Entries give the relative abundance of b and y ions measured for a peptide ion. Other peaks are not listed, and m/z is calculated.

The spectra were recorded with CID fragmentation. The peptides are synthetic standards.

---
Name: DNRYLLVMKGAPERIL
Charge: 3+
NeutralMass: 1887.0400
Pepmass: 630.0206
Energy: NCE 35
peaks:
  201.147: 1  # y3++
  230.077: 1  # b2
  245.186: 2  # y2
  314.195: 6  # y5++
  386.178: 2  # b3
  388.208: 4  # b6++
  401.287: 10  # y3
  437.743: 2  # b7++
  442.272: 11  # y8++
  503.263: 2  # b8++
  507.792: 9  # y9++
  530.330: 5  # y4
  549.242: 5  # b4
  557.326: 6  # y10++
  567.310: 3  # b9++
  595.821: 11  # b10++
  613.868: 6  # y11++
  662.326: 7  # b5
  670.410: 1  # y12++
  679.866: 1  # b12++
  698.420: 14  # y6
  744.387: 2  # b13++
  751.942: 4  # y13++
  755.441: 100  # y7
  775.410: 20  # b6
  822.438: 6  # b14++
  829.992: 5  # y14++
  874.478: 38  # b7
  878.980: 6  # b15++
  883.536: 14  # y8
  887.014: 1  # y15++
  1005.519: 30  # b8
  1014.576: 6  # y9
  1133.614: 2  # b9

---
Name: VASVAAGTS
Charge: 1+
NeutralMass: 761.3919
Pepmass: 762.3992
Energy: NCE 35
peaks:
  258.145: 3  # b3
  357.213: 3  # b4
  406.193: 34  # y5
  428.250: 38  # b5
  499.287: 66  # b6
  505.262: 10  # y6
  556.309: 41  # b7
  592.294: 17  # y7
  657.357: 100  # b8

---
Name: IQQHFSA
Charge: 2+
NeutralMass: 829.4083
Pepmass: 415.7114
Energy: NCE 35
peaks:
  177.087: 18  # y2
  231.111: 9  # y4++
  242.150: 48  # b2
  254.137: 1  # b4++
  295.140: 2  # y5++
  324.155: 16  # y3
  327.672: 6  # b5++
  359.169: 13  # y6++
  370.208: 19  # b3
  371.188: 50  # b6++
  461.214: 8  # y4
  507.267: 100  # b4
  589.273: 81  # y5
  654.336: 22  # b5
  717.331: 22  # y6
  741.368: 7  # b6